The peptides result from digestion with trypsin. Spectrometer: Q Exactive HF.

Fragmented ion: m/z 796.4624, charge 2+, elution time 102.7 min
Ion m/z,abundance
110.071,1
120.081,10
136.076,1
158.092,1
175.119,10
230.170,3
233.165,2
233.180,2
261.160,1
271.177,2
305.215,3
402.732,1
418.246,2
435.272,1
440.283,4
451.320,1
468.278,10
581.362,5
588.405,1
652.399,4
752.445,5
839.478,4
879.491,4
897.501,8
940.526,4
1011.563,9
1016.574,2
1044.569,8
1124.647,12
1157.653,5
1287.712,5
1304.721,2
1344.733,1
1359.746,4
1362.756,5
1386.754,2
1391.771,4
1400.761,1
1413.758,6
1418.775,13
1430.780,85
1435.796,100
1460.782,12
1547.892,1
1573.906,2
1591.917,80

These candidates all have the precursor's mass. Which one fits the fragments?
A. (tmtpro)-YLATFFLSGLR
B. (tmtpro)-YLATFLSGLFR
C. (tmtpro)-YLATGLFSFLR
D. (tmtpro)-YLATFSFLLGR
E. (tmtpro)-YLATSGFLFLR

Option E: (tmtpro)-YLATSGFLFLR.

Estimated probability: 99%
Matched peaks: y1 at 175.119 | y3 at 435.272 | y6 at 752.445 | y7 at 839.478 | y8 at 940.526 | y9 at 1011.563 | y10 at 1124.647 | b1 at 468.278 | b2 at 581.362 | b3 at 652.399 | b6 at 897.501 | b7 at 1044.569 | b8 at 1157.653 | b9 at 1304.721 | y1-NH3 at 158.092 | y2-NH3 at 271.177 | y3-NH3 at 418.246 | b6-H2O at 879.491 | a1 at 440.283 | a7 at 1016.574 | precursor at 1591.917 | imm F at 120.081 | imm Y at 136.076 | cleaved tag at 305.215